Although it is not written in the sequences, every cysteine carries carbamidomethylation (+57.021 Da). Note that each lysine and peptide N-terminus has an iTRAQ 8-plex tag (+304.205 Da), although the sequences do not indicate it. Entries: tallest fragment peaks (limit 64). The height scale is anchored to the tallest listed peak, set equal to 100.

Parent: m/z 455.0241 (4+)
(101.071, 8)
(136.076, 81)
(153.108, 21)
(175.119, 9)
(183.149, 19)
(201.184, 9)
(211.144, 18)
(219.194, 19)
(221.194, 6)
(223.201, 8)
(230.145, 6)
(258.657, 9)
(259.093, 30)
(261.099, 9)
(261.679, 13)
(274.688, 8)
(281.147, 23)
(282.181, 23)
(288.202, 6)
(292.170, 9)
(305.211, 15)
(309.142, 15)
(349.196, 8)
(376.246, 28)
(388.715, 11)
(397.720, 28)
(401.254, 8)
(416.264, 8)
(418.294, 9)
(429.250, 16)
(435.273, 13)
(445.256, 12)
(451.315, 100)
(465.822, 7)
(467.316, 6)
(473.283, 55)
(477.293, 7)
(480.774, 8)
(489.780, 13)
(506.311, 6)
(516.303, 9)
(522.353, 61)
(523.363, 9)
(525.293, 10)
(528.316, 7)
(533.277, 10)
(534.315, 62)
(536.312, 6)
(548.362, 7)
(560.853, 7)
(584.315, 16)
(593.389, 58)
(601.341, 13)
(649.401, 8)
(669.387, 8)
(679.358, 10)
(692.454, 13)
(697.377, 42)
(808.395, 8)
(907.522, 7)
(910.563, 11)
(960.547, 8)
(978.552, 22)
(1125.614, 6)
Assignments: 451.315 (y1), 522.353 (y2), 261.679 (y2^2), 593.389 (y3), 692.454 (y4), 910.563 (y6), 560.853 (y8^2), 376.246 (b1), 477.293 (b2), 534.315 (b3), 697.377 (b4), 907.522 (b6), 978.552 (b7), 1125.614 (b8), 516.303 (b3-18), 679.358 (b4-18), 960.547 (b7-18), 669.387 (a4), 183.149 (internal PL-28), 211.144 (internal PL), 282.181 (internal PLA), 429.250 (internal PLAF), 528.316 (internal PLAFV), 136.076 (imm. Y), 305.211 (tag ion)
Putative IDs: {"ATGYPLAFVAAK": "near certain"}
Elemental formula: C72[13C]14H137N19[15N]2O21
Theoretical neutral mass: 1816.0708 Da
Mass error: -1.9 ppm
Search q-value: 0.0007
Organism: Phaeodactylum tricornutum
Order not fixed by the main ion series: P5-L6

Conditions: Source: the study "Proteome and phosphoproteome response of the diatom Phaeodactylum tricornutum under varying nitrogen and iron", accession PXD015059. Sample source (organism): Phaeodactylum tricornutum. Recorded for this sample: material: cells. The proteins had been digested by trypsin. Analysis was carried out on LTQ Orbitrap Velos.